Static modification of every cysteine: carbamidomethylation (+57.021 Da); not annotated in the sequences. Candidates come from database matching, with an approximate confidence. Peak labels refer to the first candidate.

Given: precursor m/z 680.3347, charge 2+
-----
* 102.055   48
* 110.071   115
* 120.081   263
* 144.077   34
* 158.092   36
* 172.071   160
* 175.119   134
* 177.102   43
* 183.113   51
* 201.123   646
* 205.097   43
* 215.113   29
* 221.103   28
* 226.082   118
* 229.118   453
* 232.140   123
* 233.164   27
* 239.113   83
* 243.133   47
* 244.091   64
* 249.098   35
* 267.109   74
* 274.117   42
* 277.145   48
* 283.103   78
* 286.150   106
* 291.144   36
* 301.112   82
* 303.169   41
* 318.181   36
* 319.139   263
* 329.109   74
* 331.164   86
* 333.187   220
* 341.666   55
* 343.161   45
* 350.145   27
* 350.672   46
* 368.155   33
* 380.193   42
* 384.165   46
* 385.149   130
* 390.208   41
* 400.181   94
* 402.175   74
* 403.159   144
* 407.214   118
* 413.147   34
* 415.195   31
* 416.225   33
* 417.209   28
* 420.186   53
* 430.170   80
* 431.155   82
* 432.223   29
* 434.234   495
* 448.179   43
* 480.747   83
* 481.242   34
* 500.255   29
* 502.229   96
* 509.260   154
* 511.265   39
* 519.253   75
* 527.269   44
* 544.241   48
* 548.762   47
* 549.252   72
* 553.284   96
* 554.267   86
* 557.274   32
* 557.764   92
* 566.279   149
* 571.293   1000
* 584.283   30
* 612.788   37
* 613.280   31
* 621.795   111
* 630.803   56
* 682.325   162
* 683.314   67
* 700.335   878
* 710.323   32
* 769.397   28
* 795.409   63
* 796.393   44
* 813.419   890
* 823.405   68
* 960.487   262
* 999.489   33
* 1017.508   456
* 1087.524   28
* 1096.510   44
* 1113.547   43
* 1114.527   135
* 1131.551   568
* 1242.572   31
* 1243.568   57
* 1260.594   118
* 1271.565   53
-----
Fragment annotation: {"175.119": "y1 +R", "232.140": "y2 +G", "333.187": "y3 +T", "434.234": "y4 +T", "571.293": "y5 +H", "700.335": "y6 +E", "350.672": "y6²⁺", "813.419": "y7 +L", "407.214": "y7²⁺", "960.487": "y8 +F", "480.747": "y8²⁺", "1017.508": "y9 +G", "509.260": "y9²⁺", "1131.551": "y10 +N", "566.279": "y10²⁺", "1260.594": "y11 +E", "630.803": "y11²⁺", "229.118": "b2 +VE", "343.161": "b3 +N", "400.181": "b4 +G", "158.092": "y1-NH3", "215.113": "y2-NH3", "416.225": "y4-H2O", "417.209": "y4-NH3", "553.284": "y5-H2O", "554.267": "y5-NH3", "682.325": "y6-H2O", "683.314": "y6-NH3", "341.666": "y6-H2O²⁺", "795.409": "y7-H2O", "796.393": "y7-NH3", "999.489": "y9-H2O", "500.255": "y9-H2O²⁺", "1113.547": "y10-H2O", "1114.527": "y10-NH3", "557.274": "y10-H2O²⁺", "557.764": "y10-NH3²⁺", "1242.572": "y11-H2O", "1243.568": "y11-NH3", "621.795": "y11-H2O²⁺", "201.123": "a2", "144.077": "internal NG-CO", "172.071": "internal NG", "177.102": "internal GF-CO", "205.097": "internal GF", "221.103": "internal HT-H2O", "226.082": "internal EN-H2O", "239.113": "internal HT", "243.133": "internal LE", "244.091": "internal EN", "249.098": "internal EH-H2O", "267.109": "internal EH", "283.103": "internal ENG-H2O", "301.112": "internal ENG", "318.181": "internal GFL", "319.139": "internal NGF", "350.145": "internal EHT-H2O", "368.155": "internal EHT", "380.193": "internal LEH", "432.223": "internal NGFL", "448.179": "internal ENGF", "481.242": "internal LEHT", "102.055": "Imm-E", "110.071": "Imm-H", "120.081": "Imm-F"}
Candidate: VENGFLEHTTGR (almost certain)
PTMs: none | Theoretical neutral mass: 1358.6579 Da | Precursor mass error: -2.2 ppm | Backbone bonds with an ion: 11 of 11 | Order not fixed by the main ion series: none

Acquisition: Sample details: run type: standard. Ions fragmented via HCD. No biological sample was used; the peptides were synthesised.